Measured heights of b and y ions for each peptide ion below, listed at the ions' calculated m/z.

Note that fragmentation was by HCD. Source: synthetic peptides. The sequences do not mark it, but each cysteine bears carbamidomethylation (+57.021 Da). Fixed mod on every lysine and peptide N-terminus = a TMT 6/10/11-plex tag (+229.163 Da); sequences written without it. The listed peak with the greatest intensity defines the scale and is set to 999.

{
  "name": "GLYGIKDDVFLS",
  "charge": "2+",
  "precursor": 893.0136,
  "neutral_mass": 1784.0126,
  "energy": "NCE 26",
  "msms": [[287.192, 20, "b1"], [400.276, 50, "b2"], [545.855, 40, "b6²⁺"], [563.339, 60, "b3"], [603.368, 280, "b7²⁺"], [620.361, 20, "b4"], [660.882, 649, "b8²⁺"], [710.416, 320, "b9²⁺"], [733.445, 30, "b5"], [783.950, 629, "b10²⁺"], [840.492, 999, "b11²⁺"], [1052.583, 40, "y7"], [1165.667, 20, "y8"], [1222.688, 60, "y9"], [1385.751, 60, "y10"], [1419.825, 10, "b9"], [1498.835, 20, "y11"]]
}

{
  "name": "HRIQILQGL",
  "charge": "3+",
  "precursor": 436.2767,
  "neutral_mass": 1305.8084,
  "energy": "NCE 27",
  "msms": [[132.102, 260, "y1"], [189.123, 280, "y2"], [382.740, 100, "b4²⁺"], [430.266, 20, "y4"], [439.282, 340, "b5²⁺"], [495.824, 659, "b6²⁺"], [559.853, 999, "b7²⁺"], [588.364, 919, "b8²⁺"], [877.557, 10, "b5"], [990.641, 30, "b6"]]
}

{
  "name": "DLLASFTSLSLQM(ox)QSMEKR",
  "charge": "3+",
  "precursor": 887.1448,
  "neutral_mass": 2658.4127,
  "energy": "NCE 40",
  "msms": [[175.119, 350, "y1"], [266.692, 250, "y2²⁺"], [331.213, 40, "y3²⁺"], [345.197, 999, "b1"], [458.281, 689, "b2"], [532.377, 180, "y2"], [571.365, 729, "b3"], [642.402, 619, "b4"], [661.419, 40, "y3"], [729.434, 519, "b5"], [876.503, 210, "b6"], [977.551, 170, "b7"], [1064.583, 140, "b8"], [1177.667, 80, "b9"], [1264.699, 60, "b10"], [1377.783, 30, "b11"], [1867.967, 30, "b15"]]
}

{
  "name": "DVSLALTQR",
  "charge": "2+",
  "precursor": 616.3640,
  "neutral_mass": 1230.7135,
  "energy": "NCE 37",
  "msms": [[175.119, 380, "y1"], [303.178, 60, "y2"], [345.197, 400, "b1"], [404.225, 60, "y3"], [444.266, 150, "b2"], [517.309, 60, "y4"], [531.298, 270, "b3"], [588.346, 130, "y5"], [644.382, 500, "b4"], [701.430, 100, "y6"], [715.419, 999, "b5"], [788.462, 310, "y7"], [828.503, 420, "b6"], [887.531, 579, "y8"], [929.551, 140, "b7"], [1057.609, 90, "b8"]]
}

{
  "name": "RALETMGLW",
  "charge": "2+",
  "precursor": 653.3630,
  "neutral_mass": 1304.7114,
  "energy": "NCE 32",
  "msms": [[205.097, 470, "y1"], [318.181, 110, "y2"], [350.221, 120, "b4²⁺"], [386.271, 40, "b1"], [400.745, 70, "b5²⁺"], [466.265, 170, "b6²⁺"], [494.776, 999, "b7²⁺"], [506.243, 20, "y4"], [551.318, 829, "b8²⁺"], [570.393, 40, "b3"], [699.435, 120, "b4"], [800.483, 90, "b5"], [931.523, 170, "b6"], [988.545, 959, "b7"], [1101.629, 529, "b8"]]
}

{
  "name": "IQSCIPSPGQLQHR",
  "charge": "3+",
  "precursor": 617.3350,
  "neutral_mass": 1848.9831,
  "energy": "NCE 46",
  "msms": [[175.119, 679, "y1"], [312.178, 180, "y2"], [343.254, 969, "b1"], [418.230, 30, "y7²⁺"], [440.236, 110, "y3"], [471.313, 999, "b2"], [553.320, 160, "y4"], [558.345, 549, "b3"], [681.379, 100, "y5"], [718.376, 599, "b4"], [738.401, 330, "y6"], [831.460, 100, "b5"], [835.453, 350, "y7"], [922.485, 90, "y8"], [1019.538, 260, "y9"]]
}

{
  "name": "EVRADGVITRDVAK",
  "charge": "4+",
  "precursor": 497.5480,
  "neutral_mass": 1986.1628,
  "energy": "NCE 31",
  "msms": [[224.160, 20, "y2²⁺"], [307.695, 130, "b3²⁺"], [343.213, 20, "b4²⁺"], [359.213, 220, "b1"], [376.276, 120, "y1"], [400.727, 999, "b5²⁺"], [409.258, 20, "y5²⁺"], [429.238, 30, "b6²⁺"], [442.928, 130, "b10³⁺"], [447.313, 220, "y2"], [458.281, 30, "b2"], [459.782, 80, "y6²⁺"], [478.772, 70, "b7²⁺"], [481.270, 250, "b11³⁺"], [514.293, 20, "b12³⁺"], [516.324, 200, "y7²⁺"], [535.314, 100, "b8²⁺"], [537.972, 20, "b13³⁺"], [543.660, 390, "y13³⁺"], [546.381, 90, "y3"], [565.858, 30, "y8²⁺"], [585.838, 30, "b9²⁺"], [594.369, 460, "y9²⁺"], [651.883, 50, "y10²⁺"], [661.408, 40, "y4"], [687.401, 50, "y11²⁺"]]
}

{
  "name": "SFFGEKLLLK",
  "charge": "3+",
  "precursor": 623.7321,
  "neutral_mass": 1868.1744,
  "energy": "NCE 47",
  "msms": [[317.202, 719, "b1"], [376.276, 999, "y1"], [464.271, 519, "b2"], [489.360, 579, "y2"], [536.897, 90, "y5²⁺"], [577.834, 340, "b6²⁺"], [602.444, 410, "y3"], [611.339, 260, "b3"], [629.929, 70, "y7²⁺"], [634.376, 250, "b7²⁺"], [668.361, 200, "b4"], [690.918, 110, "b8²⁺"], [703.463, 60, "y8²⁺"], [715.528, 250, "y4"], [776.997, 40, "y9²⁺"], [797.403, 330, "b5"], [1154.661, 40, "b6"]]
}

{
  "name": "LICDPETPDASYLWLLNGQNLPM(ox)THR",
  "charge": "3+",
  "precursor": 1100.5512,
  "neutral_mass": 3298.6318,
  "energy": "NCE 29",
  "msms": [[175.119, 90, "y1"], [312.178, 50, "y2"], [343.254, 70, "b1"], [456.338, 60, "b2"], [560.261, 20, "y4"], [592.285, 40, "y10²⁺"], [616.369, 60, "b3"], [648.828, 50, "y11²⁺"], [657.314, 500, "y5"], [705.370, 40, "y12²⁺"], [731.396, 539, "b4"], [770.398, 90, "y6"], [798.409, 60, "y13²⁺"], [828.449, 10, "b5"], [854.951, 10, "y14²⁺"], [884.441, 120, "y7"], [957.491, 250, "b6"], [1012.499, 60, "y8"], [1015.517, 20, "y17²⁺"], [1058.539, 999, "b7"], [1069.521, 190, "y9"], [1121.557, 30, "y19²⁺"], [1183.564, 350, "y10"], [1270.619, 120, "b9"], [1285.129, 40, "y22²⁺"], [1296.648, 290, "y11"], [1341.656, 100, "b10"], [1409.732, 180, "y12"], [1428.688, 150, "b11"], [1591.751, 150, "b12"], [1595.811, 130, "y13"], [1704.835, 240, "b13"], [1708.895, 40, "y14"], [1890.915, 40, "b14"]]
}